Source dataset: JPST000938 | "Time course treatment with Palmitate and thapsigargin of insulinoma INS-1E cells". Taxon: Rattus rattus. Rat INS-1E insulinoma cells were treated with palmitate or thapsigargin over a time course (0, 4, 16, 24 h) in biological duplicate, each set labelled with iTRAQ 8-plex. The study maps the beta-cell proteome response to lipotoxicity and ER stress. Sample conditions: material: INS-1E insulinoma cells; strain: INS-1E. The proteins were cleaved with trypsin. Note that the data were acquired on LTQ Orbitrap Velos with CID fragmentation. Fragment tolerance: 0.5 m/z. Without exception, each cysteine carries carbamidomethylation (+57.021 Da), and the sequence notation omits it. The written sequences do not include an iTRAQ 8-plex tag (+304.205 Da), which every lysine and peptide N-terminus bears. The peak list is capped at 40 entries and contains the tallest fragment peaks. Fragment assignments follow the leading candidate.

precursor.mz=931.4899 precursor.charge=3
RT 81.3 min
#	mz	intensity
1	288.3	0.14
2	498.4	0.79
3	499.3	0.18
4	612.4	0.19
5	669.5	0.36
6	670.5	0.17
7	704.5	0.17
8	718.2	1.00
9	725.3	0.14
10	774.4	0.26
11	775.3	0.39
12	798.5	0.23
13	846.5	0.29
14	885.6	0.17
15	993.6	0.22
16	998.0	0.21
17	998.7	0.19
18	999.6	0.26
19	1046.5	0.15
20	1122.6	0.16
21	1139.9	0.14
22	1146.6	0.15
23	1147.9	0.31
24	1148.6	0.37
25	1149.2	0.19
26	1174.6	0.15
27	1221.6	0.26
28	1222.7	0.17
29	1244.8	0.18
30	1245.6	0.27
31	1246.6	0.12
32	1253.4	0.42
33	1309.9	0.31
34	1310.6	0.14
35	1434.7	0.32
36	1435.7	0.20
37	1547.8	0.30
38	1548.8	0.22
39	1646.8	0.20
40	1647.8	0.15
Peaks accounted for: y2 (288.3); y4 (498.4); y4 M+1 (499.3); y5 (612.4); y6 (669.5); y6 M+1 (670.5); b4 (704.5); b11++ (718.2); b12++ (774.4); b5 (775.3); y7 (798.5); b6 (846.5); y8 (885.6); b7 (993.6); b16++ (998.0); y9 (999.6); b8 (1122.6); y10 (1146.6); b19++ (1147.9); b9 (1221.6); b9 M+1 (1222.7); y11 (1245.6); y11 M+1 (1246.6); b21++ (1253.4); b22++ (1309.9); b11 (1434.7); b11 M+1 (1435.7); b12 (1547.8); b12 M+1 (1548.8); b13 (1646.8); b13 M+1 (1647.8)
Peptide: QDGVAAFEVNVIVM[Oxidation]NSEGNPILR
Posterior probability: 0.99
Formula: C114[13C]7H198N33[15N]O39S
Theoretical neutral mass: 2791.4481 Da
Precursor mass error: -0.1 ppm
Intensity explained: 84%
Cleavages seen: 17 of 22
Protein match: Wnt inhibitory factor 1 (Wif1, Q6IN38)
Position in protein: 144-166
Measured neutral mass: 2791.448 Da